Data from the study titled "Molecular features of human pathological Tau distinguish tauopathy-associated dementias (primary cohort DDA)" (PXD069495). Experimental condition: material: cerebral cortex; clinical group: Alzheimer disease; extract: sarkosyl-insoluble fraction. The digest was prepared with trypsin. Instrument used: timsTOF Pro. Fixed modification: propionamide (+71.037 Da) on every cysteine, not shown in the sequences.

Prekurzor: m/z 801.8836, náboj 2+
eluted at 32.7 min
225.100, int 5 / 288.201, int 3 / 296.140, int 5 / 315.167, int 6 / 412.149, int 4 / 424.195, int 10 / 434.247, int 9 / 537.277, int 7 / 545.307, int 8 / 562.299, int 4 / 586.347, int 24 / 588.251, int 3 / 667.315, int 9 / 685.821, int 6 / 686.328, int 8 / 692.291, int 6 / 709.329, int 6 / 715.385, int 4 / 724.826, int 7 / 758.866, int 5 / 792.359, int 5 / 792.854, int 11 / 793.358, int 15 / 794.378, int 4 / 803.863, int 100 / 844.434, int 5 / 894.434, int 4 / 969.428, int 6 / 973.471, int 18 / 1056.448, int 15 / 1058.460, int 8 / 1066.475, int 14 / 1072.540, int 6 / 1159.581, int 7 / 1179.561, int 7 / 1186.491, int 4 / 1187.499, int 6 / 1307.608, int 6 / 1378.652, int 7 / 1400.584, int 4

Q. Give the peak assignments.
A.
| m/z | ion |
|---|---|
| 288.201 | y(2) |
| 545.307 | y(4) |
| 894.434 | y(7) |
| 1066.475 | y(9) |
| 1179.561 | y(10) |
| 1307.608 | y(11) |
| 1378.652 | y(12) |
| 225.100 | b(2) |
| 296.140 | b(3) |
| 424.195 | b(4) |
| 537.277 | b(5) |
| 709.329 | b(7) |
| 1058.460 | b(10) |
| 1186.491 | b(11) |
| 692.291 | b(7)-NH3 |
| 793.358 | p-NH3++ |

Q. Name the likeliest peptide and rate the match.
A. {"SHAQLGDAYDQEIR": "99%"}

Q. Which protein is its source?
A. Neurofilament medium polypeptide (NEFM, P07197), residues 142 to 155.

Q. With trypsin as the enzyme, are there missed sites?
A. There are none.